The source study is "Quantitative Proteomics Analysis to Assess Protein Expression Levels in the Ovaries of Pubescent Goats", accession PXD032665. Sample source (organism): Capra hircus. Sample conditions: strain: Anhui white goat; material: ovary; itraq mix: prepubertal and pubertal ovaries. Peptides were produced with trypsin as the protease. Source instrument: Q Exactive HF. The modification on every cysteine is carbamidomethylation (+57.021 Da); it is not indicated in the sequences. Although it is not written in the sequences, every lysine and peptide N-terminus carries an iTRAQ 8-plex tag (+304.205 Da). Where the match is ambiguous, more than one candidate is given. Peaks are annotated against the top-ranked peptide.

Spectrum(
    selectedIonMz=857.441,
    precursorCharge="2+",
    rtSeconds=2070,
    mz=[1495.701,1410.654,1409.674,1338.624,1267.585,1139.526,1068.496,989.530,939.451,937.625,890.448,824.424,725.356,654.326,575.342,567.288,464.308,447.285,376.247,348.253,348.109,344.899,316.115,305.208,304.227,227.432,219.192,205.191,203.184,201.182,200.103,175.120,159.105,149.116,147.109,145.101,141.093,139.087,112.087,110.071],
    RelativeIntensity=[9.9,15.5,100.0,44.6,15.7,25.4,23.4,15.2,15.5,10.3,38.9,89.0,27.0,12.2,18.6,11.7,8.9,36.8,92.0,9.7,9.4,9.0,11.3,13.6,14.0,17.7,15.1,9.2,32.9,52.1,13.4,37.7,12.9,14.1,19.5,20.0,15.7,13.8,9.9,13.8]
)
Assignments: 112.09 (imm. R-NH3); 175.12 (y1); 200.10 (AQ internal); 316.12 (AED internal); 348.25 (a1); 376.25 (b1); 447.29 (b2); 567.29 (y5); 575.34 (b3); 654.33 (y6); 725.36 (y7); 824.42 (y8); 890.45 (b6); 939.45 (y9); 989.53 (b7); 1068.50 (y10); 1139.53 (y11); 1267.59 (y12); 1338.62 (y13)
Top hit: AAQAEDVASASSFR (99%)
Modifications: only the fixed ones; Chemical formula: C65[13C]7H116N21[15N]O26; Monoisotopic mass: 1712.8636 Da; Intensity explained: 56%; Protein match: Aminopeptidase B (RNPEP, A0A452FFA7); Residues: 44-57; Taxon: Capra hircus